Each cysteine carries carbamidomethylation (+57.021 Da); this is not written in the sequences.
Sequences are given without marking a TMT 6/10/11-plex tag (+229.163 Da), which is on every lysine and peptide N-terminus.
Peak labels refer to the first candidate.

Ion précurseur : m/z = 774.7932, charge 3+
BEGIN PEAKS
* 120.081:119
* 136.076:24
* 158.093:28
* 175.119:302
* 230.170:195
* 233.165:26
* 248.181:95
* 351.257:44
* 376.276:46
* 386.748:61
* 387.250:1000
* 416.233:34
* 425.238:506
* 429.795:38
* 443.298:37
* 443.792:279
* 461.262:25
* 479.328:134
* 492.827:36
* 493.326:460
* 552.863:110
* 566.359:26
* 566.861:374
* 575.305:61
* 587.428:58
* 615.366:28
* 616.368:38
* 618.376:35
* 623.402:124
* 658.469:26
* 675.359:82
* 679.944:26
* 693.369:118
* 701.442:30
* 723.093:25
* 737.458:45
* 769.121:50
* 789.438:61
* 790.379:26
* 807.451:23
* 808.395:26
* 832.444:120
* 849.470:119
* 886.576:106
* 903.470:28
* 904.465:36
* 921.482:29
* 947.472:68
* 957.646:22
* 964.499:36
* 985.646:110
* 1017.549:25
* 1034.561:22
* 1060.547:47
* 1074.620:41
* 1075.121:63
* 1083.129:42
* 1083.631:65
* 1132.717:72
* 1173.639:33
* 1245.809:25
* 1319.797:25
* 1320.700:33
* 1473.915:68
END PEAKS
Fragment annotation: 175.119 [y1] | 849.470 [y7] | 425.238 [y7++] | 964.499 [y8] | 587.428 [b1] | 658.469 [b2] | 387.250 [b3++] | 886.576 [b4] | 443.792 [b4++] | 985.646 [b5] | 493.326 [b5++] | 1132.717 [b6] | 566.861 [b6++] | 1245.809 [b7] | 623.402 [b7++] | 679.944 [b8++] | 1473.915 [b9] | 737.458 [b9++] | 158.093 [y1-NH3] | 461.262 [y3-NH3] | 575.305 [y4-NH3] | 832.444 [y7-NH3] | 416.233 [y7-H2O++] | 947.472 [y8-NH3] | 1060.547 [y9-NH3] | 1173.639 [y10-NH3] | 1320.700 [y11-NH3] | 957.646 [a5] | 769.121 [prec-NH3+++] | 120.081 [Imm-F] | 230.170 [tag ion]
Assignment: KADIVFLLDGSINFRR
Chance of being right: 0.99
Modifications: only the fixed ones; Intensity explained: 75%; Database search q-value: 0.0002; From protein: Collagen alpha-3(VI) chain (COL6A3, P12111); Species: Homo sapiens; Measured neutral mass: 2321.358 Da; Order not fixed by the main ion series: G10-R15

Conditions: The biological source of the sample is Homo sapiens. The sample: material: lung tissue; clinical group: never-smoker lung adenocarcinoma without EGFR or ALK alteration; extract: tryptic peptides, high-pH reversed-phase fraction, global proteome; fraction: 3. The digestion used trypsin. The measurements used Q Exactive as the mass spectrometer and HCD for fragmentation.